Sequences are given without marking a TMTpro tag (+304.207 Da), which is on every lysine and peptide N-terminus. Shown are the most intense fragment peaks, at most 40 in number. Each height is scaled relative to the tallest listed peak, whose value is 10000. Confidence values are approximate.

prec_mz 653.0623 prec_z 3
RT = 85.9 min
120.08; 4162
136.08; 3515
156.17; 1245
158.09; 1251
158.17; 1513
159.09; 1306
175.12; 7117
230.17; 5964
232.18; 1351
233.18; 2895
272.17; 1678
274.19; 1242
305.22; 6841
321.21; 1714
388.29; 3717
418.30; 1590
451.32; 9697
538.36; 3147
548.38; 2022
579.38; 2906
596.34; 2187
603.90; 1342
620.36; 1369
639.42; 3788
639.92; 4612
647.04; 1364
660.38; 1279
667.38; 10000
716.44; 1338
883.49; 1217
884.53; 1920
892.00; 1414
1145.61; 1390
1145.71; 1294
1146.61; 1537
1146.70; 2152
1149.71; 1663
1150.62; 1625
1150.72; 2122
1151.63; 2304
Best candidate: YQAPPIVPAHQK
Reliability: high
Bond coverage: 6 of 11; Protein: ATPase family, AAA domain containing 2B (Atad2b, E9Q166)
Marked peaks: {"667.38": "b3", "451.32": "y1", "305.22": "tag ion", "136.08": "Imm-Y", "579.38": "y2", "596.34": "b2", "884.53": "y5", "716.44": "y3"}

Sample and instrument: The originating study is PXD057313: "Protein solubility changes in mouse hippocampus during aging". The analysed material came from Mus musculus. The study examines how protein solubility changes in the mouse hippocampus during aging, profiling soluble and insoluble protein fractions. Samples from different ages and fractions were labelled with 18-plex TMT, pooled, and fractionated by basic pH reverse phase chromatography, so each run holds all conditions. Experimental condition: run type: fraction series; material: hippocampus; fraction: 9. enzyme=trypsin. Peptides were fragmented with HCD and the spectra were recorded on Orbitrap Exploris 480.